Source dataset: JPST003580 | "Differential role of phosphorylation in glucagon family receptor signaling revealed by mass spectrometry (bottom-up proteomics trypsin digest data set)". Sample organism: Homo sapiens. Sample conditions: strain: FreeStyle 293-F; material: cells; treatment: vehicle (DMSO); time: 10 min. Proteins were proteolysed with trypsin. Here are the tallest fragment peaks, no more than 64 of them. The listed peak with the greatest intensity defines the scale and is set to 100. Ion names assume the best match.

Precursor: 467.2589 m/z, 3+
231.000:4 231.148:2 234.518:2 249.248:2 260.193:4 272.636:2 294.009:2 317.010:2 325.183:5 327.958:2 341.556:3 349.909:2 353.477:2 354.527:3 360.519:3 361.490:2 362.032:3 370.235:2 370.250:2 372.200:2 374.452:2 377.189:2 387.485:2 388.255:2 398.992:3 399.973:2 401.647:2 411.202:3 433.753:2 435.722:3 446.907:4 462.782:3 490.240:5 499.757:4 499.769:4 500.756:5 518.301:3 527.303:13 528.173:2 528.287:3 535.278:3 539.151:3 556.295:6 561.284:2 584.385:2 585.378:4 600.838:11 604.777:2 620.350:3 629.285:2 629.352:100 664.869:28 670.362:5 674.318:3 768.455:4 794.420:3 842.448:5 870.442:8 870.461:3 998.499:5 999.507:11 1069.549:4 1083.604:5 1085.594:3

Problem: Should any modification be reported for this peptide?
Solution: None to report.

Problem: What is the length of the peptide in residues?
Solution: Peptide length = 13 residues.

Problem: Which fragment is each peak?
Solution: y2 +LK (260.193), y3 +Q (388.255), y5 +PV (584.385), y7 +PS (768.455), y8++ +R (462.782), y9++ +E (527.303), y10++ +F (600.838), y11++ +G (629.352), y12++ +A (664.869), y9-H2O++ (518.301), y11-H2O++ (620.350), internal PVQ (325.183), internal GFER (490.240)

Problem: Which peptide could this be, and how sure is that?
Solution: AAGFERPSPVQLK
Est. probability: 99%
Competing matches: none

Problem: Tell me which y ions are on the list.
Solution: y2, y3, y5, y7, y8, y9, y10, y11 and y12.